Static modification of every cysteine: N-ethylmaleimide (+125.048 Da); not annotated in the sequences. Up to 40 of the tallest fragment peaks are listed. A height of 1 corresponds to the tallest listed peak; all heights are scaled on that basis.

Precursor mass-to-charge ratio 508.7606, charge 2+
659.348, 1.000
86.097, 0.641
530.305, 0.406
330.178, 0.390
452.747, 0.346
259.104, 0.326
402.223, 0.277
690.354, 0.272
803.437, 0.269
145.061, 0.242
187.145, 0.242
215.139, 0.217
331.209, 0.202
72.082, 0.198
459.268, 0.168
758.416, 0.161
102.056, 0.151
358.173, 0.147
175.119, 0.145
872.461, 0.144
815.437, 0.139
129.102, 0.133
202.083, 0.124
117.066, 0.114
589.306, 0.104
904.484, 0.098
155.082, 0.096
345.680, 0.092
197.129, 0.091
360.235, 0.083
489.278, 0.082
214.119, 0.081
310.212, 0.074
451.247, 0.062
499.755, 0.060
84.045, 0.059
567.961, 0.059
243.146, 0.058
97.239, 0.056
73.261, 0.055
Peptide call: SGGGVEAQGVR
Match confidence: very high
Modified residues: none | Elemental formula: C40H69N15O16 | Cleavages seen: 8 of 10 | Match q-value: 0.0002 | Source protein: Zinc finger protein ZPR1 (Zpr1, Q9W379) | Position in protein: 302-312 | Protein's organism: Drosophila melanogaster | Precursor neutral mass: 1015.507 Da | Order taken from the database: S1-G2, G9-V10
Marked peaks: imm. V = 72.082, imm. E-H2O = 84.045, imm. E = 102.056, a2 = 117.066, b2 = 145.061, y1 = 175.119, b3 = 202.083, internal-GGV = 214.119, b4 = 259.104, y6 2+ = 330.178, y3 = 331.209, b5 = 358.173, y4 = 459.268, parent-H2O 2+ = 499.755, y5 = 530.305, y6 = 659.348, y7 = 758.416, y8 = 815.437, y9 = 872.461

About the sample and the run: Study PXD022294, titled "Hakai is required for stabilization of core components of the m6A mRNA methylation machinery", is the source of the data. The sample was taken from Drosophila melanogaster. Conditions of this sample: strain: S2R+; material: cells; silac mix: Hakai knockdown (heavy) vs lacZ control knockdown (light), forward. Digestion of the proteins employed trypsin. The spectra come from Q Exactive Plus, and fragmentation was by HCD.